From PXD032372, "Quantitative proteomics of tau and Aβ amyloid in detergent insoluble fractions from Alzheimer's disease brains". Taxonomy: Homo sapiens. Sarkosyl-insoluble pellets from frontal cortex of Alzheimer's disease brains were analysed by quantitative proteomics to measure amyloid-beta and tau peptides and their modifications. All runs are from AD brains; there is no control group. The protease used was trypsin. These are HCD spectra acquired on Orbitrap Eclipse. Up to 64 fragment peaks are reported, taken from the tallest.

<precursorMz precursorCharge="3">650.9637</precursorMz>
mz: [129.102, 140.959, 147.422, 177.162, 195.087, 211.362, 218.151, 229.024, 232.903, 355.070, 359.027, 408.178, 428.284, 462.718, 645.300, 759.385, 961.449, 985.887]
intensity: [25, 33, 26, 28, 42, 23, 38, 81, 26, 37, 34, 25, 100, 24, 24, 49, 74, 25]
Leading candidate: GHKHEDGTQSDSEDPLAK
ID confidence: highly likely
Mods: none; Precursor error: -1.1 ppm; Bonds covered: 5 of 17; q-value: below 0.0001; Source protein: Centrosomal protein of 170 kDa protein B (CEP170B, Q9Y4F5); Species: Homo sapiens; Residues whose order the peaks leave open: G1-H2, K3-Q9, S10-D11, S12-D14, P15-L16, A17-K18
Peaks accounted for:
y1-H2O+	129.10
b2+	195.09
y2+	218.15
y4+	428.28
precursor-NH3+++	645.30
y7+	759.39
y9+	961.45